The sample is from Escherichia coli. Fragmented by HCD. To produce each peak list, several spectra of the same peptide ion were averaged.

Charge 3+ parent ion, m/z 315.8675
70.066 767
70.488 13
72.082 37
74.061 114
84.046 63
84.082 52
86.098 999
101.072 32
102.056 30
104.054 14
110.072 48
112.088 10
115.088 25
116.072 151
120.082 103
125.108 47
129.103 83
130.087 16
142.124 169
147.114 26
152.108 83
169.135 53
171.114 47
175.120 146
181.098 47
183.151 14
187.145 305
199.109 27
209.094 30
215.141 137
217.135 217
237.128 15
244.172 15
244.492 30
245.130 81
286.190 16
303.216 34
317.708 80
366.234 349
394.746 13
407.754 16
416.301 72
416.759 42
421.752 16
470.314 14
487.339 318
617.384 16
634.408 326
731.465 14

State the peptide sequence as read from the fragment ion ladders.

The precursor at m/z 315.8675 with charge 3+ has a neutral mass of 944.581 Da.

With water plus a proton (19.018) as the starting point, the y ladder from the C-terminus reads:
y1 175.120: +156.102 = R
y2 303.216: +128.096 = K
y3 416.301: +113.085 = L/I
y4 487.339: +71.038 = A
y5 634.408: +147.069 = F
y6 731.465: +97.057 = P
From the final y ion to the full peptide (MH+): 214.12 = a mass that would fit L/I + T

These steps get as far as <gap 214.12>PFALKR, leaving the gaps open. L stands for leucine or isoleucine, which have the same mass.

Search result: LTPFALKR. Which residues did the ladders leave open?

- LT: calculated 214.132, observed 214.12
Peptide mass: 944.581 Da (calculated).

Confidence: 99%
Peak identities: 86.098 (L/I immonium), 70.066 (P immonium), 366.234 (y6²⁺), 634.408 (y5), 487.339 (y4), 187.145 (a2), 217.135 (internal PF-CO), 175.120 (y1), 215.141 (b2), 74.061 (T immonium), 120.082 (F immonium), 245.130 (internal PF), 317.708 (y5²⁺), 416.301 (y3), 84.082 (K-NH3 immonium), 171.114 (internal TP-CO), 181.098 (internal TP-H2O), 416.759 (y7²⁺), 303.216 (y2), 244.492 (y6³⁺), 199.109 (internal TP), 407.754 (y7-H2O²⁺), 617.384 (y5-NH3), 286.190 (y2-NH3), 244.172 (y4²⁺), 470.314 (y4-NH3), 731.465 (y6), 112.088 (R-NH3 immonium)